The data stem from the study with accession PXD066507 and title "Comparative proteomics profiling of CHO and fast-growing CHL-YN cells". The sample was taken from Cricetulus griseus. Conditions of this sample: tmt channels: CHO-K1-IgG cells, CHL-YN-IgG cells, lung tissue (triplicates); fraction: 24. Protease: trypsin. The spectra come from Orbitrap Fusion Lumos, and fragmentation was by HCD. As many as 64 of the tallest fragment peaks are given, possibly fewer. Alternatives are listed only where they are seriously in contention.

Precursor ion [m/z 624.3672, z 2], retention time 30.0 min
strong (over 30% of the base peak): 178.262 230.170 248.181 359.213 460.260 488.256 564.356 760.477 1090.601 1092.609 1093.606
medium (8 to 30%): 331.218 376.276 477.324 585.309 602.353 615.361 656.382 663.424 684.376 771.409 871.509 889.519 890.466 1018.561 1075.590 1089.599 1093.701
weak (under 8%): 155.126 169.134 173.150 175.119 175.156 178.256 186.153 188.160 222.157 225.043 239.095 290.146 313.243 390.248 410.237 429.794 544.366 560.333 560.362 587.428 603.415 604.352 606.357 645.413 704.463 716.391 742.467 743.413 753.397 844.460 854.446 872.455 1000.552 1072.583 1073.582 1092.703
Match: [TMT6plex]-EEPVSTK[TMT6plex]
Conf.: 0.99
Molecular formula: C49[13C]8H96N10[15N]2O18; Calculated monoisotopic mass: 1246.7175 Da; Mass error: +1.9 ppm; Matched intensity: 61%; Cleavages seen: 6 of 6; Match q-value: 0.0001; Neutral mass: 1246.720 Da; Order not shown by the fragments: none
Matched peaks:
- cleaved tag, 230.170
- a(1), 331.218
- b(1), 359.213
- y(1), 376.276
- a(2), 460.260
- y(2), 477.324
- b(2), 488.256
- y(3), 564.356
- b(3), 585.309
- precursor-18^2, 615.361
- y(4)-18, 645.413
- a(4), 656.382
- y(4), 663.424
- b(4), 684.376
- y(5)-18, 742.467
- a(5), 743.413
- b(5)-18, 753.397
- y(5), 760.477
- b(5), 771.409
- a(6), 844.460
- b(6)-18, 854.446
- y(6)-18, 871.509
- b(6), 872.455
- y(6), 889.519